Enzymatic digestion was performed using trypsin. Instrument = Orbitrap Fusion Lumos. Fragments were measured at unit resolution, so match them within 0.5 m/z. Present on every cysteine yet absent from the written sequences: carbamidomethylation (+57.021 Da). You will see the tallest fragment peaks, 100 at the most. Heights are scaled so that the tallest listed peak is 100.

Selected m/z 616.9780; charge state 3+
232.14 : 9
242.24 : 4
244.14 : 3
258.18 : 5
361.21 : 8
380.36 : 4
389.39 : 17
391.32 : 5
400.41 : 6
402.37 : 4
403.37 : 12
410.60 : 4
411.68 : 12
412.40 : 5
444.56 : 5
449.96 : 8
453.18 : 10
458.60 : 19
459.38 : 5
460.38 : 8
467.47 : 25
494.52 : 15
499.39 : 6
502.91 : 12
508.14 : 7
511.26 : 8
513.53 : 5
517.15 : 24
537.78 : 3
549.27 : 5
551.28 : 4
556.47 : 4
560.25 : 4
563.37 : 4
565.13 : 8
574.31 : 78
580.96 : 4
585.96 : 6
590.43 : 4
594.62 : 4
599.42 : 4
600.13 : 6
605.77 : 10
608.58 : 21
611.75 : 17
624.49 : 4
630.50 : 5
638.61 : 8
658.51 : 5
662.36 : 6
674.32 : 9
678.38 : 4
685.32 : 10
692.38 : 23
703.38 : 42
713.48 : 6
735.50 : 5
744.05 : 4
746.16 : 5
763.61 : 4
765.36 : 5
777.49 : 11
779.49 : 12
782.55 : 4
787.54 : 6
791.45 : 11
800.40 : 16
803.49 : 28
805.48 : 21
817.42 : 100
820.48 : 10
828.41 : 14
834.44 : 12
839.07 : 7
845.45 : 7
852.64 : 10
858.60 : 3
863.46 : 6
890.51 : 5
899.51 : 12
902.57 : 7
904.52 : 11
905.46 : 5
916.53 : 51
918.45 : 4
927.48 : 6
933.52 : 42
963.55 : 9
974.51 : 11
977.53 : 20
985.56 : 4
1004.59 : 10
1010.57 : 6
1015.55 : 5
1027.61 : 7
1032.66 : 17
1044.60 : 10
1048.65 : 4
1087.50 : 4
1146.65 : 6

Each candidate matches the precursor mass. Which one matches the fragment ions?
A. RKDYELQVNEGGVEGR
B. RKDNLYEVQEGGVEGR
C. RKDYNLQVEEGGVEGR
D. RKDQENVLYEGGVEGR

(A)
Matched b and y ions: 21 for A, 11 for B, 13 for C and 10 for D.

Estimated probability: 99%
Annotation:
232.14	y2
361.21	y3
460.38	y4
574.31	y6
703.38	y7
817.42	y8
916.53	y9
1044.60	y10
563.37	b4
692.38	b5
805.48	b6
403.37	b6^2
933.52	b7
467.47	b7^2
1032.66	b8
1146.65	b9
638.61	b10^2
685.32	y7-H2O
899.51	y9-NH3
674.32	b5-H2O
777.49	a6
517.15	b8^2 or y5
800.40	y8-NH3 or b14-H2O^2